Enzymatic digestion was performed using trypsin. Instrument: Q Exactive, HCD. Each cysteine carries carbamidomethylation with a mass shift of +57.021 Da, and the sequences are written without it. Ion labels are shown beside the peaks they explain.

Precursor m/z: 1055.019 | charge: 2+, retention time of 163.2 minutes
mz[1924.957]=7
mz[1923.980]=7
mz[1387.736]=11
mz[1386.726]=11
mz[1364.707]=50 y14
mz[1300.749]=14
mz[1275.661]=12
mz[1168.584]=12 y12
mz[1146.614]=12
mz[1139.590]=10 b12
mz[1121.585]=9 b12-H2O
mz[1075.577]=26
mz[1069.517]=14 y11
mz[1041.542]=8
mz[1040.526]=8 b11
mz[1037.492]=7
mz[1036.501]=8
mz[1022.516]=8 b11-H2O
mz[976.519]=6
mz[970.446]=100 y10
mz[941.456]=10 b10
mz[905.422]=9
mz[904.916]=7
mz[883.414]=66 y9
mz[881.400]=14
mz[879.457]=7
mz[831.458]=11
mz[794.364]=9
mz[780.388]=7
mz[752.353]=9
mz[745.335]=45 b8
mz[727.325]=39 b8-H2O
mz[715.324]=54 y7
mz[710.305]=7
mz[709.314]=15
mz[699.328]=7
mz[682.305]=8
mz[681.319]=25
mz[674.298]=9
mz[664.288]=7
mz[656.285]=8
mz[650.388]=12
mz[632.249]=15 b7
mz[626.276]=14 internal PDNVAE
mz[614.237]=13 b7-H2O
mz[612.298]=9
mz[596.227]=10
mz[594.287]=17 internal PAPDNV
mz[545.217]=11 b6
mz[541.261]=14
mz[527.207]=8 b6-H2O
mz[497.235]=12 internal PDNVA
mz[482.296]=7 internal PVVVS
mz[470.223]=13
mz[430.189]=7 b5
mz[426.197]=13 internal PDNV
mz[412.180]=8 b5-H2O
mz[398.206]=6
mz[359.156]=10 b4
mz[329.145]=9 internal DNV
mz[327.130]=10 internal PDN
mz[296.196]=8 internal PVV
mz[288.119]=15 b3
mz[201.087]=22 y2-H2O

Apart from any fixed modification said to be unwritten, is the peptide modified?
No modifications to list.

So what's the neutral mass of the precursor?
Neutral mass: 2108.023 Da; formula: (m/z − 1.00728) × 2.

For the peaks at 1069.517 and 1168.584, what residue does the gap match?
The step is 99.067; valine (V) has residue mass 99.068 and matches it.

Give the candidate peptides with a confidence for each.
SEAAADSLPVVVSPAPDNVAEA (prob. 99%)